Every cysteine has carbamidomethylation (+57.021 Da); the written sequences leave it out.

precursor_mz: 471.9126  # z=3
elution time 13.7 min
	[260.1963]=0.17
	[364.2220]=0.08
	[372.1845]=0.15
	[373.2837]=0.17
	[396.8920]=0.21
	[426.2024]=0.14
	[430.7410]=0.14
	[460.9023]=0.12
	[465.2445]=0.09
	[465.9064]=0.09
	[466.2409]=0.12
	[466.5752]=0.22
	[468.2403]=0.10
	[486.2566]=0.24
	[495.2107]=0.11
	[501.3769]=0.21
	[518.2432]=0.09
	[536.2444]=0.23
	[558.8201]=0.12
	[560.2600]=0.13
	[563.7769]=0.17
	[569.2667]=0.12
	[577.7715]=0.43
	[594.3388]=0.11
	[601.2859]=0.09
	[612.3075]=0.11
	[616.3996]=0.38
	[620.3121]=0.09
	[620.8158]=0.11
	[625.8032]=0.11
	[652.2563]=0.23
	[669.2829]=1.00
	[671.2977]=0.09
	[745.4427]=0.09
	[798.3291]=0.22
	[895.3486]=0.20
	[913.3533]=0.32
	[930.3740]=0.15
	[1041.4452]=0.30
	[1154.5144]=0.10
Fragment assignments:
y2 +IK 260.1963
y3 +L 373.2837
y4 +K 501.3769
y5 +D 616.3996
y6 +E 745.4427
y7++ +D 430.7410
y9++ +KQ 558.8201
y10++ +A 594.3388
b4 426.2024
b6 +QD 669.2829
b7 +E 798.3291
b8 +D 913.3533
b9 +K 1041.4452
b10 +L 1154.5144
b10++ 577.7715
y6-H2O++ 364.2220
y8-NH3++ 486.2566
b5-H2O 536.2444
b6-NH3 652.2563
b8-H2O 895.3486
b10-NH3++ 569.2667
b11-NH3++ 625.8032
parent-H2O+++ 465.9064
parent-NH3+++ 466.2409
Potential peptides:
#1 (pyro)-EDAKQDEDKLIK (75%)
#2 something else (25%)
Measured neutral mass: 1412.716 Da

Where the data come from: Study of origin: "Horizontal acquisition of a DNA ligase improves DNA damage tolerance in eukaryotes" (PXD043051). The material is from Adineta vaga. Experimental condition: material: whole animal soluble protein extract. Digestion enzyme: trypsin. Data acquired on timsTOF Pro.